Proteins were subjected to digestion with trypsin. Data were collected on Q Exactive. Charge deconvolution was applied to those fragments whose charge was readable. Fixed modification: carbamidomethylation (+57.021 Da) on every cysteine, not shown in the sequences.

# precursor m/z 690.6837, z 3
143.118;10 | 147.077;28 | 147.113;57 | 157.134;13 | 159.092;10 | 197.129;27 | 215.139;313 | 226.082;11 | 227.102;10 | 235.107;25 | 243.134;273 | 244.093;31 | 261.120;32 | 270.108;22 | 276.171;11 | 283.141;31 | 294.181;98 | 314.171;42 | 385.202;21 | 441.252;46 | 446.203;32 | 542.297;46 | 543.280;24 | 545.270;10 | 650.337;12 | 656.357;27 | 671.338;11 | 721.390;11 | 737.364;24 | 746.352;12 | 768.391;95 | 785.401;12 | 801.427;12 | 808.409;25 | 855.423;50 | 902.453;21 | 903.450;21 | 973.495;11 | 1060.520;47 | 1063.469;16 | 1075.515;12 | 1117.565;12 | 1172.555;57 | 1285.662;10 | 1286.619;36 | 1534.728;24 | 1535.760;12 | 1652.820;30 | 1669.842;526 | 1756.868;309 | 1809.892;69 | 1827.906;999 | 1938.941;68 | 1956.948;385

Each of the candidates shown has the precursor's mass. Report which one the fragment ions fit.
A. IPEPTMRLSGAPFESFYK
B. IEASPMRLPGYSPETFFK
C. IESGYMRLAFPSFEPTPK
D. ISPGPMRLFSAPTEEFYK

Answer: B

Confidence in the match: 0.99
Matched peaks:
147.113	y1
215.139	a2
227.102	int PE
243.134	b2
276.171	y2-H2O
294.181	y2
314.171	b3
385.202	int PMR
441.252	y3
542.297	y4
671.338	y5
768.391	y6
785.401	b7
855.423	y7
1075.515	y9
1172.555	y10
1285.662	y11
1652.820	y14-NH3
1669.842	y14
1756.868	y15
1809.892	y16-H2O
1827.906	y16
1938.941	y17-H2O
1956.948	y17